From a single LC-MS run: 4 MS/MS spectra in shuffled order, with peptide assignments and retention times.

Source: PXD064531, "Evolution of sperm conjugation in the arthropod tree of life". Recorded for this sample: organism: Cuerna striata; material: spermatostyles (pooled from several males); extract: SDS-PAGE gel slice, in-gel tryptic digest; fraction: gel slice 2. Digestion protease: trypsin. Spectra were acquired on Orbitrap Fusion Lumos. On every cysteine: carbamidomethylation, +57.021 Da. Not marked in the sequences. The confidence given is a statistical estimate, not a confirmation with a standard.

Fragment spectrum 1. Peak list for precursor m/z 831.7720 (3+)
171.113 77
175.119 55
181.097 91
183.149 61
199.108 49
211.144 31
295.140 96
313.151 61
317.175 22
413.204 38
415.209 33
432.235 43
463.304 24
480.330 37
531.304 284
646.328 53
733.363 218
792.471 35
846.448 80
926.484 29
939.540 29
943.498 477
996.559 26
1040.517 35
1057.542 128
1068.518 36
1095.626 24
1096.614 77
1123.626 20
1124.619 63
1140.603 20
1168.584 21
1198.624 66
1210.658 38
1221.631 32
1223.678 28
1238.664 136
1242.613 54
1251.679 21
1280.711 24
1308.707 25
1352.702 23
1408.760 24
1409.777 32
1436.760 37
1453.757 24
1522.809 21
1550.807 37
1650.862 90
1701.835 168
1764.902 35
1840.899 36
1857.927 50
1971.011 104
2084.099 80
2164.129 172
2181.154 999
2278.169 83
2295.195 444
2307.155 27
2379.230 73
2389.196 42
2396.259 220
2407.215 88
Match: PTNPILRPAYQGQNPISDVWAR
Estimated probability: 99%
Other contenders: none
Fragment ions: [(175.119, "y1"), (432.235, "y3"), (531.304, "y4"), (646.328, "y5"), (733.363, "y6"), (846.448, "y7"), (943.498, "y8"), (1057.542, "y9"), (1242.613, "y11"), (1701.835, "y15"), (1857.927, "y16"), (1971.011, "y17"), (2084.099, "y18"), (2181.154, "y19"), (2295.195, "y20"), (2396.259, "y21"), (1198.624, "y21(2+)"), (199.108, "b2"), (313.151, "b3"), (792.471, "b7"), (1123.626, "b10"), (1251.679, "b11"), (1308.707, "b12"), (1436.760, "b13"), (1550.807, "b14"), (415.209, "y3-17"), (1040.517, "y9-17"), (1168.584, "y10-17"), (1840.899, "y16-17"), (2164.129, "y19-17"), (2278.169, "y20-17"), (2379.230, "y21-17"), (181.097, "b2-18"), (295.140, "b3-18"), (171.113, "a2"), (1095.626, "a10"), (1280.711, "a12"), (1408.760, "a13"), (1522.809, "a14"), (183.149, "int. PI-28"), (211.144, "int. PI"), (413.204, "int. PISD"), (480.330, "int. PILR")]
Retention time: 85.9 min

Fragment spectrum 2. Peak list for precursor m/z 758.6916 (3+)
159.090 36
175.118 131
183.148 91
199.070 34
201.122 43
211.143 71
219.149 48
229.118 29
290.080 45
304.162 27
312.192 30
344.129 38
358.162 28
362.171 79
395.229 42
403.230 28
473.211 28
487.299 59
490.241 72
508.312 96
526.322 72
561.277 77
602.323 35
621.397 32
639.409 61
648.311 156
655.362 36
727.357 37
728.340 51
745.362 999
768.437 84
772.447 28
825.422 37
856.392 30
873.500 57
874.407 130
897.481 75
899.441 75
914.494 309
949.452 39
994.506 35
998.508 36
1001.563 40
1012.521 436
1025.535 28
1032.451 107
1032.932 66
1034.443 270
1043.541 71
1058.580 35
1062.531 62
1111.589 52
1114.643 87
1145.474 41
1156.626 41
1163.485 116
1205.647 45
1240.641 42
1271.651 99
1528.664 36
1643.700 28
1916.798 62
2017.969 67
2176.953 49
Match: IPLTTIEEDVECEPSAWER
Estimated probability: 99%
Other contenders: none
Fragment ions: [(175.118, "y1"), (304.162, "y2"), (490.241, "y3"), (561.277, "y4"), (648.311, "y5"), (745.362, "y6"), (874.407, "y7"), (1034.443, "y8"), (1163.485, "y9"), (1032.451, "y17(2+)"), (211.143, "b2"), (526.322, "b5"), (639.409, "b6"), (897.481, "b8"), (1012.521, "b9"), (1111.589, "b10"), (1240.641, "b11"), (473.211, "y3-17"), (727.357, "y6-18"), (728.340, "y6-17"), (856.392, "y7-18"), (1145.474, "y9-18"), (508.312, "b5-18"), (621.397, "b6-18"), (994.506, "b9-18"), (183.148, "a2"), (201.122, "int. VE-28"), (229.118, "int. VE"), (290.080, "int. EC"), (312.192, "int. PLT"), (655.362, "int. PLTTIE"), (159.090, "imm(W)")]
Retention time: 96.8 min

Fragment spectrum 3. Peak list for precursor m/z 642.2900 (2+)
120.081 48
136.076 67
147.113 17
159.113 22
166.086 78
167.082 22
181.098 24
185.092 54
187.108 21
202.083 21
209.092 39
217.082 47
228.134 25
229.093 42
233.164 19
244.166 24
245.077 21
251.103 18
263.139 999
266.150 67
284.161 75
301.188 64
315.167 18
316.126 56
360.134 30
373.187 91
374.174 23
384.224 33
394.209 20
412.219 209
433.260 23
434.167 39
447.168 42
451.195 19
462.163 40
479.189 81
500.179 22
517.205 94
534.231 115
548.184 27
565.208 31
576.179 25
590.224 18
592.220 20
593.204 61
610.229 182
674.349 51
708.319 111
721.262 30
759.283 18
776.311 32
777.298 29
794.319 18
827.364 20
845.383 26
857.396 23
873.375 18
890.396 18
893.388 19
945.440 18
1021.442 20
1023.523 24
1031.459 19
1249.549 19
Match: YSNNMPSVQPF
Estimated probability: 99%
Other contenders: none
Fragment ions: [(166.086, "y1"), (263.139, "y2"), (674.349, "y6"), (251.103, "b2"), (479.189, "b4"), (610.229, "b5"), (794.319, "b7"), (893.388, "b8"), (1021.442, "b9"), (373.187, "y3-18"), (374.174, "y3-17"), (462.163, "b4-17"), (592.220, "b5-18"), (593.204, "b5-17"), (776.311, "b7-18"), (451.195, "a4"), (159.113, "int. SV-28"), (167.082, "int. PS-18"), (185.092, "int. PS"), (187.108, "int. SV"), (202.083, "int. SN"), (228.134, "int. VQ"), (229.093, "int. NN"), (266.150, "int. PSV-18"), (284.161, "int. PSV"), (315.167, "int. SVQ"), (316.126, "int. SNN"), (360.134, "int. NNM"), (412.219, "int. PSVQ"), (447.168, "int. SNNM"), (120.081, "imm(F)"), (136.076, "imm(Y)")]
Retention time: 84.5 min

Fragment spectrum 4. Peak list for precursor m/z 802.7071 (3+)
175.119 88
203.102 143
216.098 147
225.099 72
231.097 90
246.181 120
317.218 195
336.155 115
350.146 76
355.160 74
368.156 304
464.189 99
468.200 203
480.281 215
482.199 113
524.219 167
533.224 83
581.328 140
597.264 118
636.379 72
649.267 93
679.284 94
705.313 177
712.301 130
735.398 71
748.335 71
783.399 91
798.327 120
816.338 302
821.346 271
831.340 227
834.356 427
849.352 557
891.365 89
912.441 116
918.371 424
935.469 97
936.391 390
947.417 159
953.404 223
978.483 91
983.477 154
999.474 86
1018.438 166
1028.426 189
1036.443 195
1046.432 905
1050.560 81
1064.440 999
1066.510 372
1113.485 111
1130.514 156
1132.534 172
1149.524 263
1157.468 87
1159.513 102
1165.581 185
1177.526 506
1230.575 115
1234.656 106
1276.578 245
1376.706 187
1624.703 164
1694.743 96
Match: TEHTQN[Deamidated]HSQIVM[Oxidation]AEAMTYAVK
Estimated probability: 99%
Other contenders: none
Fragment ions: [(246.181, "y2"), (317.218, "y3"), (480.281, "y4"), (581.328, "y5"), (783.399, "y7"), (912.441, "y8"), (983.477, "y9"), (1130.514, "y10"), (231.097, "b2"), (368.156, "b3"), (597.264, "b5"), (712.301, "b6"), (849.352, "b7"), (936.391, "b8"), (1064.440, "b9"), (1177.526, "b10"), (1276.578, "b11"), (1694.743, "b15"), (1113.485, "y10-17"), (350.146, "b3-18"), (831.340, "b7-18"), (918.371, "b8-18"), (1046.432, "b9-18"), (524.219, "b9-17(2+)"), (1159.513, "b10-18"), (1036.443, "b18-18(2+)"), (203.102, "a2"), (1149.524, "a10"), (216.098, "int. SQ"), (225.099, "int. HS"), (336.155, "int. TYA"), (482.199, "int. HTQN[Deamidated]")]
Retention time: 60.6 min